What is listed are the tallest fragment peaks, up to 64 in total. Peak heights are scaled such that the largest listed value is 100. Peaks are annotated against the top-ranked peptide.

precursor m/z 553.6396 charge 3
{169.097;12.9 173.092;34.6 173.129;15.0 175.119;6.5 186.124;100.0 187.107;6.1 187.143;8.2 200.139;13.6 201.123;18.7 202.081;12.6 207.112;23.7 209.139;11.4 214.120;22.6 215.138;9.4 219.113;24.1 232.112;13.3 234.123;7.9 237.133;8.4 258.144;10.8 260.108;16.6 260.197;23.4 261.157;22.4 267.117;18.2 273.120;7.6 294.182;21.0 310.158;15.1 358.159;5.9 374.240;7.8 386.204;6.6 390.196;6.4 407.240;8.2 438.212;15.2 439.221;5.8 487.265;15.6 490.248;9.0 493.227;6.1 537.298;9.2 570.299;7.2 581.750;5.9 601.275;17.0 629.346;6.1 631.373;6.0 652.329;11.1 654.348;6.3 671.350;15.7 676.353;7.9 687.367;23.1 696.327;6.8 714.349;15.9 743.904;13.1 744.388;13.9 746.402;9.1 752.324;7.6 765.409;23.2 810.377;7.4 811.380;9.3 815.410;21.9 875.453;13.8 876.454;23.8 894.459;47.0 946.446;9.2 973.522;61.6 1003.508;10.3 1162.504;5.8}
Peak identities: b2 (173.092); y2 (260.197); int(SNA) (273.120); int(AISN) (386.204); y9 2+ (487.265); y4 (490.248); y6 (676.353); y13 2+ (687.367); y14 2+ (743.904); y9 (973.522)
Candidate peptides: {"TAISNAKPSLSVDDIK": 0.90}
Mods: none
Calculated mass: 1657.8887 Da
Share of listed intensity explained: 21%
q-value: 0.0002
Further peaks fit a co-eluting peptide: HVGIYTIEDIKNEK/3 at m/z 553.63, with b2 (237.133); y3 (390.196); b4 (407.240); b6 (671.350); y6 (746.402); y7 (875.453)

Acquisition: The protein sample was treated with trypsin for digestion. Ion dissociation was performed by HCD.